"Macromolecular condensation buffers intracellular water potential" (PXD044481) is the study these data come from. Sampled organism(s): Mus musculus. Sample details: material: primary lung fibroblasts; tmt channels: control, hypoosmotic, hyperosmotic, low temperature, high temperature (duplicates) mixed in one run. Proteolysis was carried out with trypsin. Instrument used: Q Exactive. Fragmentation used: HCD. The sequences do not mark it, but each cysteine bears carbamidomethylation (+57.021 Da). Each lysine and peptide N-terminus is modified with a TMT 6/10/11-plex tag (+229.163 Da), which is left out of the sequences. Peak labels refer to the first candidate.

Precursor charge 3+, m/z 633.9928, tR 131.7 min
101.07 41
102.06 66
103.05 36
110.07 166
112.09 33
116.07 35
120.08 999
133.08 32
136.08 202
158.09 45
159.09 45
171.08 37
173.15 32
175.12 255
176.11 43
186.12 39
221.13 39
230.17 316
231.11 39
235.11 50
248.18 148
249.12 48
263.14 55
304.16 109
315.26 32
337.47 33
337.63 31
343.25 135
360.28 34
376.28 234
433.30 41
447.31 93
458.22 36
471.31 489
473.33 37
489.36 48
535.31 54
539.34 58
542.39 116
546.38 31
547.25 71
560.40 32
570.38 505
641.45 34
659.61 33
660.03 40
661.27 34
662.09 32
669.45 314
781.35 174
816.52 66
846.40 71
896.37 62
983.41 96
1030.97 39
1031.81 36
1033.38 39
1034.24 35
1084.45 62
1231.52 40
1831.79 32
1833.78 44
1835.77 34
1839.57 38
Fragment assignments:
- immonium Q, 101.07
- immonium E, 102.06
- immonium R-17, 112.09
- immonium F, 120.08
- y(1)-17, 158.09
- y(1), 175.12
- int. FT-28, 221.13
- tag ion, 230.17
- int. FT-18, 231.11
- int. FS, 235.11
- int. FT, 249.12
- y(2), 304.16
- a(1), 315.26
- b(1), 343.25
- b(2), 471.31
- a(3), 542.39
- y(4), 547.25
- b(3), 570.38
- a(4), 641.45
- b(4), 669.45
- y(6), 781.35
- b(5), 816.52
- y(7), 896.37
- y(8), 983.41
- y(9), 1084.45
- y(10), 1231.52
Peptide call: LQVVFTSDFSNEER
Conf.: 99%
Close rivals: none in contention
Mods: only the fixed ones
Calculated monoisotopic mass: 1898.9577 Da
Share of listed intensity explained: 66%
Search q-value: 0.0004
From protein: Complement C1s-1 subcomponent (C1s1, Q8CG14)
Species: Mus musculus
Order not fixed by the main ion series: F9-S10, N11-E12